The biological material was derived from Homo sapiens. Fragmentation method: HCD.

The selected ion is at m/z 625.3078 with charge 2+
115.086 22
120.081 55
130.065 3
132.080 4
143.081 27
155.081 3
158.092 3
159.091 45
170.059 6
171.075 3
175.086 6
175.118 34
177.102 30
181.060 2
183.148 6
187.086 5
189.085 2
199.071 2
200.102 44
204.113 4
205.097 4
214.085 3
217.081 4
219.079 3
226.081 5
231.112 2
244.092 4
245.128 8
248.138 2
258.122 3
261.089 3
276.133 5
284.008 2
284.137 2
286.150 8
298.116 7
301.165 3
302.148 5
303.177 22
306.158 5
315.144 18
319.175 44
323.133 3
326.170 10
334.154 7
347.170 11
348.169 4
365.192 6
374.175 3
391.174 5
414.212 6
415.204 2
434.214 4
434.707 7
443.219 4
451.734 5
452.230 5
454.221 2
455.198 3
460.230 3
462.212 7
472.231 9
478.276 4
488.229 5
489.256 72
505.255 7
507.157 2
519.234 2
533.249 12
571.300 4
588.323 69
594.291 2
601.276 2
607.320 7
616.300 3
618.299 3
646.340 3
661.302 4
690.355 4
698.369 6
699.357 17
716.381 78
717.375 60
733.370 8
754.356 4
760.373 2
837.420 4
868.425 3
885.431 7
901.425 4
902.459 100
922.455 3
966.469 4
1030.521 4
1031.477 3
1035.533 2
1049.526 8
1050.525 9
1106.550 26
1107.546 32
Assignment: AAGFWQVWQR picked at isotope +1, probability 90%
Intensity explained: 75%; From protein: Secretagogin (SCGN, O76038); Position in protein: 14-23; Protein's organism: Homo sapiens; Measured neutral mass: 1248.601 Da (M+1 peak); Stretches of unproven order: none
Peak labels: 115.086: a2, 120.081: immonium F, 143.081: b2, 158.092: y1-NH3, 159.091: immonium W, 175.118: y1, 177.102: internal GF-CO, 200.102: b3, 205.097: internal GF, 276.133: internal AGF, 286.150: y2-NH3, 303.177: y2, 306.158: internal FW-CO, 315.144: internal WQ, 319.175: a4, 334.154: internal FW, 347.170: b4, 391.174: internal GFW, 414.212: internal WQV, 443.219: y6-NH3²⁺, 451.734: y6²⁺, 462.212: internal FWQ, 472.231: y3-NH3, 489.256: y3, 505.255: a5, 519.234: internal GFWQ, 533.249: b5, 571.300: y4-NH3, 588.323: y4, 616.300: parent-NH3²⁺, 661.302: b6, 699.357: y5-NH3, 716.381: y5, 760.373: b7, 885.431: y6-NH3, 902.459: y6, 1049.526: y7, 1050.525: y7 13C, 1106.550: y8, 1107.546: y8 13C